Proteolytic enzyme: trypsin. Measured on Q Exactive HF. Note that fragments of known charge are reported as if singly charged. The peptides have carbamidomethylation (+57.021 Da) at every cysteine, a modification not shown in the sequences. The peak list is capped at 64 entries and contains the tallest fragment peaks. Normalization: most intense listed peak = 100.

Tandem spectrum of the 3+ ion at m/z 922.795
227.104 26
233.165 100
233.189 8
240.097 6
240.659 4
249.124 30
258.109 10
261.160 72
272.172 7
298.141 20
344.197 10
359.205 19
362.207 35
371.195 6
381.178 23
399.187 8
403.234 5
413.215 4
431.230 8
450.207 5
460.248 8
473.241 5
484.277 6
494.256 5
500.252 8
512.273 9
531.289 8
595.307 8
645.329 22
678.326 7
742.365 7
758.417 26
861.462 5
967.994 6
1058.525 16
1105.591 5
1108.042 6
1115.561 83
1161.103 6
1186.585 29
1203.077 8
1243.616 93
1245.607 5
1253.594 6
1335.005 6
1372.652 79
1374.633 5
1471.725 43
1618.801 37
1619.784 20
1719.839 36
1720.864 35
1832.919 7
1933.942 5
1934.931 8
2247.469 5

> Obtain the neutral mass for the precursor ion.
2765.363 Da [(m/z − 1.00728) × 3].

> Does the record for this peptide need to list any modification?
None.

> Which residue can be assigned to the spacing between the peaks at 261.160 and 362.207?
A residue mass of 101.048, that of threonine (T), matches the observed gap of 101.047.

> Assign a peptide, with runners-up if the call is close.
  LFTSSPEATLTFVEGAGHYLNATSPR - 99%

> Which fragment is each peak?
227.104	internal-PE
233.165	a2
240.097	internal-EGA-H2O
249.124	internal-FT
258.109	internal-EGA
261.160	b2
272.172	y2
298.141	internal-PEA
344.197	b3-H2O
359.205	y3
362.207	b3
371.195	y7-NH3 2+
399.187	internal-PEAT
431.230	b4-H2O
460.248	y4
512.273	internal-PEATL
531.289	y5
645.329	y6
678.326	y13-NH3 2+
758.417	y7
1058.525	y9
1115.561	y10
1186.585	y11
1203.077	y23 2+
1243.616	y12
1253.594	y24 2+
1372.652	y13
1471.725	y14
1618.801	y15
1719.839	y16
1832.919	y17
1933.942	y18
1934.931	y18 iso1

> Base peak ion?
The ion at m/z 233.165 is a2, corresponding to the first 2 residues (LF), charge 1+, minus CO.